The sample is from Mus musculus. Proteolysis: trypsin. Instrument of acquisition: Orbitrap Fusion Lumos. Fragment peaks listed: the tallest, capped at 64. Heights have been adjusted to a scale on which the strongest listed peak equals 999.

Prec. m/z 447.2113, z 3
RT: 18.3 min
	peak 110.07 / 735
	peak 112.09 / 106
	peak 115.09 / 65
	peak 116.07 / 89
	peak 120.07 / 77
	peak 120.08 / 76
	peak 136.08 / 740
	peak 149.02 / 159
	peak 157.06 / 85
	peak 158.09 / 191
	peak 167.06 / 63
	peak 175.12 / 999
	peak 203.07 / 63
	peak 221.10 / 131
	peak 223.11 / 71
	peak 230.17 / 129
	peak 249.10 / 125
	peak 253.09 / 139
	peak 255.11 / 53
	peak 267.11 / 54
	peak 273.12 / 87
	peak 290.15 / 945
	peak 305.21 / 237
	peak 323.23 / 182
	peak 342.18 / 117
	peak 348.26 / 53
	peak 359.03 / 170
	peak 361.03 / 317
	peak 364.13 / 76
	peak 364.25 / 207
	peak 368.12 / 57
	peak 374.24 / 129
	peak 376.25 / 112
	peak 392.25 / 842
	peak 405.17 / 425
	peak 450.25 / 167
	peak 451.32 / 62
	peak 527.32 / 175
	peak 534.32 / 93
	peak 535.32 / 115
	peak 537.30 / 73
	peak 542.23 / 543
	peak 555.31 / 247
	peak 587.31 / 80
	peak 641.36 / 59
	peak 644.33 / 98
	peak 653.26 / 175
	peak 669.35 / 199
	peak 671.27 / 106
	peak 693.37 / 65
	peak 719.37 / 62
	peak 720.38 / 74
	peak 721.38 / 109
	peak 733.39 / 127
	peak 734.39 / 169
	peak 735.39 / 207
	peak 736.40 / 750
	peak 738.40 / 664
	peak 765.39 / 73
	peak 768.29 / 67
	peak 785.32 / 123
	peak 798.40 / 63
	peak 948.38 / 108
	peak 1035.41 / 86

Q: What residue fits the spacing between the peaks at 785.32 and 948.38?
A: Delta = 163.06; match: tyrosine (Y) (residue mass 163.06).

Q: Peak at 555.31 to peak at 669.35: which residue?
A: Gap: 114.04 | Match: asparagine (N) | Residue mass: 114.04

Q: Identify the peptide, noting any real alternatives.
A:
1. [TMTpro]-SYNEHDDR (0.99)

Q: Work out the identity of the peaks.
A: y_1+ at 175.12 | y_2+ at 290.15 | y_3+ at 405.17 | y_4+ at 542.23 | y_5+ at 671.27 | y_6+ at 785.32 | y_7+ at 948.38 | b_1+ at 392.25 | b_2+ at 555.31 | b_3+ at 669.35 | b_4+ at 798.40 | y_1-NH3+ at 158.09 | y_2-NH3+ at 273.12 | y_5-H2O+ at 653.26 | y_6-NH3+ at 768.29 | b_2-H2O+ at 537.30 | a_1+ at 364.25 | a_2+ at 527.32 | a_3+ at 641.36 | EH-H2O internal at 249.10 | HD internal at 253.09 | EH internal at 267.11 | HDD internal at 368.12 | imm H at 110.07 | imm R-NH3 at 112.09 | imm Y at 136.08 | whole tag at 305.21

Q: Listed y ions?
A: y1, y2, y3, y4, y5, y6 and y7.

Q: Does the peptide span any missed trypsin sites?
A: No missed sites.